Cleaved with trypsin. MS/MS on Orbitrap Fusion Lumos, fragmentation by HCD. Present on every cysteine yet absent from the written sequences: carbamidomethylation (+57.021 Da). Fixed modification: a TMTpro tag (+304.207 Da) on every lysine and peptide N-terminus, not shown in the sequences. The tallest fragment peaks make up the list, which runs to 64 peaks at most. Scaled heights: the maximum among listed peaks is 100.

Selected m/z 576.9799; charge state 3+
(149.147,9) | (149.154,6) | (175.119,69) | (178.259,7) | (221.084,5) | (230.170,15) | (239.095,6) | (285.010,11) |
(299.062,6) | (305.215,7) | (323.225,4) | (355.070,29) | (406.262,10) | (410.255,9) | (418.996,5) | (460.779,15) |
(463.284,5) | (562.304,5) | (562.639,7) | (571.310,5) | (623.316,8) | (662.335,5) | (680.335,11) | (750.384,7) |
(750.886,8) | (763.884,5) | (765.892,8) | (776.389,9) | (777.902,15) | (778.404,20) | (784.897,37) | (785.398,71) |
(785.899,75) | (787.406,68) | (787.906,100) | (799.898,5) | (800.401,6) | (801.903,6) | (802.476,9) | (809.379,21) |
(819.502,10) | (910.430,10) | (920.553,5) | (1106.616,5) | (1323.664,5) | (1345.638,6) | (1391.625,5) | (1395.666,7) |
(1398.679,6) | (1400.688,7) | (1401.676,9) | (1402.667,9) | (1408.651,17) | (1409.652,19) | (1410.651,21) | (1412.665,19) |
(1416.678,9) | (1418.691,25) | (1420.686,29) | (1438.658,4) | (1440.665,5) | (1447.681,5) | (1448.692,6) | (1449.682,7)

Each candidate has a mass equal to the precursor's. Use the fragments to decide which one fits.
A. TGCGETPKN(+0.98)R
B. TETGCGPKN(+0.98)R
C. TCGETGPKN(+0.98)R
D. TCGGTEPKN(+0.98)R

It's A: TGCGETPKN(+0.98)R.

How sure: firm
Assigned peaks:
ion	m/z
y1	175.119
y4	819.502
y4++	410.255
y5	920.553
y5++	460.779
y7	1106.616
y9	1323.664
y9++	662.335
b1	406.262
b2	463.284
b3	623.316
b4	680.335
b5	809.379
b6	910.430
b9++	777.902
y4-NH3	802.476
whole tag	305.215
b9++ iso1	778.404